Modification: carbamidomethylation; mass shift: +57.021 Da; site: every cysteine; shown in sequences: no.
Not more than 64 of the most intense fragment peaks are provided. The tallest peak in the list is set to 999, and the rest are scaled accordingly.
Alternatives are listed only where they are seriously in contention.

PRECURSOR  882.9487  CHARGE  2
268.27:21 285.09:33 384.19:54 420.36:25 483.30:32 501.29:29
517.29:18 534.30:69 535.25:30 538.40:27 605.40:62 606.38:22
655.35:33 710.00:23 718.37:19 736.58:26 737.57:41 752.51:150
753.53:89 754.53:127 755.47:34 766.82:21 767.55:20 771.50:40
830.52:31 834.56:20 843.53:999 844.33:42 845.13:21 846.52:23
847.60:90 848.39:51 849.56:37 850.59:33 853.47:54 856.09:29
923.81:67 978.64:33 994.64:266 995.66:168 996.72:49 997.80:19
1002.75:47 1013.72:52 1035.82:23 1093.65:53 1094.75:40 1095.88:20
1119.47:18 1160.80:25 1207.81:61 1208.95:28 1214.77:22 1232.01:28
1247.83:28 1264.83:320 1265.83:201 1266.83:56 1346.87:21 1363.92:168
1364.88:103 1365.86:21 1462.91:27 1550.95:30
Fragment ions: 420.36 = y(3), 534.30 = y(4), 605.40 = y(5), 752.51 = y(6), 994.64 = y(8), 1093.65 = y(9), 1207.81 = y(10), 1264.83 = y(11), 1363.92 = y(12), 1462.91 = y(13), 501.29 = b(5), 771.50 = b(8), 1013.72 = b(10), 1160.80 = b(11), 517.29 = y(4)-NH3, 1247.83 = y(11)-NH3, 1346.87 = y(12)-NH3, 384.19 = b(4)-H2O, 483.30 = b(5)-H2O, 655.35 = b(7)-NH3, 754.53 = b(8)-NH3, 1214.77 = b(12)-NH3, 535.25 = y(4) iso1, 606.38 = y(5) iso1, 755.47 = b(8)-NH3 iso1, 1094.75 = y(9) iso1, 1208.95 = y(10) iso1, 1265.83 = y(11) iso1, 1364.88 = y(12) iso1
Possible peptides:
#1 SQSVVGNVLEFANSWK [secure]
Elemental formula: C79H121N21O25
Theoretical neutral mass: 1763.8842 Da
Precursor mass error: -0.8 ppm
Intensity explained: 48%
Backbone bonds with an ion: 10 of 15
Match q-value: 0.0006
Protein's organism: Gallus gallus
Order not fixed by the main ion series: S1-S3, L9-E10, S14-K16

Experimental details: The sample under study is from Gallus gallus. Sample conditions: strain: Lohmann Tradition laying hens; material: egg vitelline membrane; time: 28 days storage; treatment: storage at 20 °C. The protease here was trypsin. Mass spectrometer: LTQ Orbitrap Velos. MS2 resolution: low (0.5 m/z tolerance).